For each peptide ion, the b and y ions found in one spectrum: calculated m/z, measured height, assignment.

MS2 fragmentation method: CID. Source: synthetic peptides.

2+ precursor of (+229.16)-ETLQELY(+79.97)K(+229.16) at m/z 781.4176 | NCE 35
359.213|70(b1) 376.276|50(y1) 460.260|60(b2) 573.345|70(b3) 619.305|80(y2) 701.403|130(b4)
732.389|999(y3) 830.446|130(b5) 943.530|70(b6) 1102.575|70(y6) 1186.559|40(b7) 1203.622|100(y7)

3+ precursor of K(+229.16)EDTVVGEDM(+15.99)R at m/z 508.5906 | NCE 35
175.119|10(y1) 312.126|10(y5^2+) 322.154|30(y2) 352.195|30(b4^2+) 361.661|330(y6^2+) 401.729|480(b5^2+)
411.195|60(y7^2+) 437.181|80(y3) 451.263|999(b6^2+) 461.719|10(y8^2+) 479.774|80(b7^2+) 487.308|130(b2)
544.295|70(b8^2+) 566.224|100(y4) 601.809|20(b9^2+) 602.335|50(b3) 623.245|659(y5) 675.326|30(b10^2+)
703.382|70(b4) 722.314|340(y6) 802.451|150(b5) 821.382|10(y7)

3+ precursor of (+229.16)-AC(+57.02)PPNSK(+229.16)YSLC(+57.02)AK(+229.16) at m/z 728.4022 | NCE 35
301.207|91(b1) 376.276|91(y1) 447.313|73(y2) 461.238|236(b2) 607.344|345(y3) 664.394|73(y7^2+)
688.873|145(b8^2+) 707.910|73(y8^2+) 720.428|200(y4) 732.389|36(b9^2+) 764.932|18(y9^2+) 769.386|36(b5)
788.932|145(b10^2+) 807.460|145(y5) 813.458|109(y10^2+) 856.418|18(b6) 861.984|999(y11^2+) 868.947|73(b11^2+)
904.465|91(b12^2+) 942.000|327(y12^2+) 970.523|127(y6)

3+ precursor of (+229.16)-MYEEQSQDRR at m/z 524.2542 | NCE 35
166.114|999(y2^2+) 175.119|555(y1) 287.656|37(y4^2+) 331.220|370(y2) 361.211|481(b1) 395.202|814(y6^2+)
446.247|777(y3) 459.723|962(y7^2+) 574.306|74(y4) 605.776|185(y9^2+) 653.317|962(b3) 661.338|222(y5)
698.822|777(b9^2+) 782.359|851(b4) 789.396|37(y6) 910.418|111(b5) 918.439|74(y7) 1240.535|851(b8)

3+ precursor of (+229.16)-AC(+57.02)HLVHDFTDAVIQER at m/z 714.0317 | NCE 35
273.156|20(y4^2+) 299.652|90(b3^2+) 301.207|60(b1) 304.162|20(y2) 356.194|160(b4^2+) 358.208|10(y6^2+)
405.728|110(b5^2+) 415.722|20(y7^2+) 432.220|80(y3) 461.238|130(b2) 466.246|10(y8^2+) 539.780|20(y9^2+)
545.304|210(y4) 597.293|40(y10^2+) 598.297|559(b3) 605.305|260(b8^2+) 644.373|250(y5) 655.829|120(b9^2+)
665.823|999(y11^2+) 715.410|50(y6) 748.861|340(b11^2+) 771.899|70(y13^2+) 798.396|250(b12^2+) 810.449|939(b5)
830.437|260(y7) 840.429|50(y14^2+) 854.938|60(b13^2+) 918.967|30(b14^2+) 920.444|20(y15^2+) 931.484|330(y8)
947.508|50(b6) 983.488|140(b15^2+) 1062.535|10(b7) 1078.553|380(y9) 1193.580|360(y10) 1330.639|120(y11)
1429.707|20(y12)

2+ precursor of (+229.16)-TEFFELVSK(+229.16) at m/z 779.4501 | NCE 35
331.218|210(b1) 376.276|420(y1) 460.260|719(b2) 463.308|889(y2) 562.376|649(y3) 607.329|490(b3)
614.345|10(y8^2+) 675.460|779(y4) 754.397|480(b4) 804.503|440(y5) 883.440|999(b5) 951.571|609(y6)
996.524|799(b6) 1095.592|659(b7) 1098.640|639(y7) 1182.624|240(b8) 1227.682|250(y8)

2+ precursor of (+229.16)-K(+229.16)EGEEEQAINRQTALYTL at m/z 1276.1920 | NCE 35
587.428|340(b1) 632.356|20(y11^2+) 716.471|410(b2) 736.904|10(b9^2+) 760.907|20(y13^2+) 773.492|110(b3)
793.925|70(b10^2+) 809.440|20(y7) 871.976|290(b11^2+) 902.535|390(b4) 918.460|40(y16^2+) 936.005|130(b12^2+)
965.541|150(y8) 982.982|30(y17^2+) 986.529|160(b13^2+) 1022.047|599(b14^2+) 1031.577|500(b5) 1078.589|959(b15^2+)
1079.584|300(y9) 1160.121|779(b16^2+) 1160.620|999(b6) 1192.668|200(y10) 1210.645|739(b17^2+) 1263.706|50(y11)
1288.678|210(b7) 1359.716|240(b8) 1391.764|360(y12) 1472.800|240(b9) 1520.807|310(y13) 1586.843|140(b10)
1649.849|210(y14) 1742.944|30(b11) 1778.892|20(y15) 1835.913|380(y16) 1871.002|30(b12) 1964.956|200(y17)
1972.050|10(b13)

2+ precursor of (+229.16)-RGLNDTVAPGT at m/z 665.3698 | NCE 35
274.140|420(y3) 345.177|180(y4) 386.271|50(b1) 393.227|559(b5^2+) 444.245|150(y5) 493.285|320(b7^2+)
528.804|999(b8^2+) 545.293|130(y6) 556.377|130(b3) 577.330|200(b9^2+) 605.841|400(b10^2+) 670.420|30(b4)
785.447|599(b5) 886.494|40(b6) 887.447|20(y9) 944.468|20(y10) 985.563|230(b7) 1056.600|839(b8)

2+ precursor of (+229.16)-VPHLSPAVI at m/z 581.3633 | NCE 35
231.170|30(y2) 329.239|60(b1) 338.721|20(b4^2+) 382.237|220(b5^2+) 399.260|260(y4) 430.763|100(b6^2+)
466.282|899(b7^2+) 486.292|60(y5) 515.816|999(b8^2+) 563.350|170(b3) 676.434|190(b4) 763.466|649(b5)
833.488|40(y8) 931.556|20(b7)

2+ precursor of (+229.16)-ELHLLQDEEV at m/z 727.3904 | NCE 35
359.213|40(b1) 418.266|70(b5^2+) 472.297|70(b2) 482.295|240(b6^2+) 491.198|20(y4) 539.808|579(b7^2+)
604.330|679(b8^2+) 609.356|330(b3) 619.257|90(y5) 668.851|999(b9^2+) 722.440|10(b4) 835.524|360(b5)
845.425|40(y7) 963.582|130(b6) 982.484|30(y8) 1078.609|60(b7) 1095.568|10(y9) 1207.652|30(b8)